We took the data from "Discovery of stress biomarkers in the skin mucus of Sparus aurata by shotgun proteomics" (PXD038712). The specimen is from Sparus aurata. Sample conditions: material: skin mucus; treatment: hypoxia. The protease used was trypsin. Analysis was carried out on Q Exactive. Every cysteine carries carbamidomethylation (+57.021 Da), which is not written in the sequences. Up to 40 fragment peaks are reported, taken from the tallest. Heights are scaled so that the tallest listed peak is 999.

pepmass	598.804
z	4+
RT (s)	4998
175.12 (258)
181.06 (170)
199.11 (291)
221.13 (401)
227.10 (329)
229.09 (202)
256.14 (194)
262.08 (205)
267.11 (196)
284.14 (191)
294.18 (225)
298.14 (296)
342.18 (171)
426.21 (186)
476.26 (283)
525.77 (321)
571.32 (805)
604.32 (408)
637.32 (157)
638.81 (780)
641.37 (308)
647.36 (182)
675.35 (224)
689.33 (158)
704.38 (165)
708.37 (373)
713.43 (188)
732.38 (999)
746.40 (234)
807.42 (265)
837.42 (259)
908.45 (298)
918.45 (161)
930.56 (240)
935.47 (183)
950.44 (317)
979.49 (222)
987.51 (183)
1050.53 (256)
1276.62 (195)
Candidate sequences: {"RGYVQAGPWTPEAAAEHPEAVR": 0.90}
PTMs: none
Chemical formula: C106H158N32O32
Calculated mass: 2391.1720 Da
Share of listed intensity explained: 71%
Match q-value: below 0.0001
Stretches of unproven order: R1-V4, P8-W9, P11-E12, P18-V21
Ions assigned: y1 175.12 | y5 571.32 | y6 708.37 | y7 837.42 | y8 908.45 | y9 979.49 | y10 1050.53 | y10²⁺ 525.77 | y12 1276.62 | y12²⁺ 638.81 | y12³⁺ 426.21 | y13²⁺ 689.33 | b4 476.26 | b5 604.32 | b6 675.35 | b7 732.38 | y18-NH3²⁺ 950.44 | a6 647.36 | a7 704.38 | int. TP 199.11 | int. PE 227.10 | int. PW-CO 256.14 | int. EH 267.11 | int. PW 284.14 | int. PEA 298.14